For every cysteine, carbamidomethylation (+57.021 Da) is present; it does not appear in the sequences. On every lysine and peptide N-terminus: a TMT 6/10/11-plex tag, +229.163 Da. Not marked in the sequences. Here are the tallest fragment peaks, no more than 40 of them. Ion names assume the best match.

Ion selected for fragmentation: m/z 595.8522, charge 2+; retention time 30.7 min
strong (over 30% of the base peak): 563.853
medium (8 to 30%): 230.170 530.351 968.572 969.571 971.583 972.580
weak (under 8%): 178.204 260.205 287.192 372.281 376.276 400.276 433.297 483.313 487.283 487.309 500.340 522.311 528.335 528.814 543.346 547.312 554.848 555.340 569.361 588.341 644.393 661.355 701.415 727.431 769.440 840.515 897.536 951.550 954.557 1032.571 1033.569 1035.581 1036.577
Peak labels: y1 at 376.276; y2 at 433.297; y3 at 530.351; y4 at 644.393; b1 at 287.192; b2 at 400.276; b3 at 547.312; b4 at 661.355; y5-CH4SO at 727.431; y6-CH4SO at 840.515; b3-CH4SO at 483.313; a2 at 372.281; precursor-CH4SO 2+ at 563.853; whole tag at 230.170
Proposed peptide: GLM(+15.99)NPGK - near certain, 99%
Mods: oxidation on M3
Theoretical neutral mass: 1189.6895 Da
Matched intensity: 63%
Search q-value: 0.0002
Organism: Mus musculus
Precursor neutral mass: 1189.690 Da

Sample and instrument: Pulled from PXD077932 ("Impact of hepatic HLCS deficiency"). Sample source (organism): Mus musculus. Recorded for this sample: run type: fraction series; material: liver; genotype: Hlcs floxed; time: 24 h fasted; tmt mix: eGFP-injected control and iCre-injected Hlcs liver knockout; fraction: 5. Protease used: trypsin. For these measurements the instrument was Orbitrap Fusion Lumos and fragmentation was done by HCD.